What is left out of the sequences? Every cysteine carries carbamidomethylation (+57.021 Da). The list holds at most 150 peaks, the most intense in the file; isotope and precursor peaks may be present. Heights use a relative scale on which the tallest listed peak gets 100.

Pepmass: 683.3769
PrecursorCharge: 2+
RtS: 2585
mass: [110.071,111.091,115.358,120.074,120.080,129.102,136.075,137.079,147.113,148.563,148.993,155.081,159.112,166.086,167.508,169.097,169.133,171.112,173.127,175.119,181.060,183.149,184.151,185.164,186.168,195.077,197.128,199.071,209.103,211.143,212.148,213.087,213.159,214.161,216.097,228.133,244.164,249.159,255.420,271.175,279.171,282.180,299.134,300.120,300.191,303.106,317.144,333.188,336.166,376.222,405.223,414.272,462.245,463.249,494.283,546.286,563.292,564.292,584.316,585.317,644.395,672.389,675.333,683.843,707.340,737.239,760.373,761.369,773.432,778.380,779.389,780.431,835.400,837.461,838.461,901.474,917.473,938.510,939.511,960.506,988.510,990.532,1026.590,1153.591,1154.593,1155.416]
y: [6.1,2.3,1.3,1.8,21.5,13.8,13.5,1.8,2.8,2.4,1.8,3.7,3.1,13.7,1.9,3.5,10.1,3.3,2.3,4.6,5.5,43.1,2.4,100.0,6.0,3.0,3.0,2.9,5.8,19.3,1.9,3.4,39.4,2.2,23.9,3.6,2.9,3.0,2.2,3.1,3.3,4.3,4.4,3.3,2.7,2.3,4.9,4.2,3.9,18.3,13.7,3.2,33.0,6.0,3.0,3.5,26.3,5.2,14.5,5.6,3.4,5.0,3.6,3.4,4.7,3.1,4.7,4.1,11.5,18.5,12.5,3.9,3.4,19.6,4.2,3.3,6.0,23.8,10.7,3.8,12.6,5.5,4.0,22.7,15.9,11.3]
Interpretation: LVSQTGPVHAPIF - 99%
Modifications: none
Monoisotopic mass: 1364.7452 Da
Precursor error: -4.4 ppm
Explained intensity: 62%
Backbone bonds with an ion: 9 of 12
Organism: Homo sapiens
Observed mass: 1364.739 Da
Fragment assignments: 166.086 [y1] | 279.171 [y2] | 376.222 [y3] | 584.316 [y5] | 780.431 [y7] | 837.461 [y8] | 938.510 [y9] | 1153.591 [y11] | 213.159 [b2] | 300.191 [b3] | 990.532 [b10] | 282.180 [b3-18] | 185.164 [a2] | 155.081 [int. GP] | 169.097 [int. AP] | 169.133 [int. PV-28] | 183.149 [int. PI-28] | 197.128 [int. PV] | 209.103 [int. HA] | 211.143 [int. PI] | 216.097 [int. SQ] | 299.134 [int. SQT-18] | 317.144 [int. SQT] | 405.223 [int. PVHA] | 110.071 [imm(H)] | 120.080 [imm(F)] | 184.151 [int. PI-28 isotope] | 186.168 [a2 isotope] | 212.148 [int. PI isotope] | 214.161 [b2 isotope] | 585.317 [y5 isotope] | 838.461 [y8 isotope] | 939.511 [y9 isotope] | 1154.593 [y11 isotope]

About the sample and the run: The biological material was derived from Homo sapiens. Acquired with HCD fragmentation.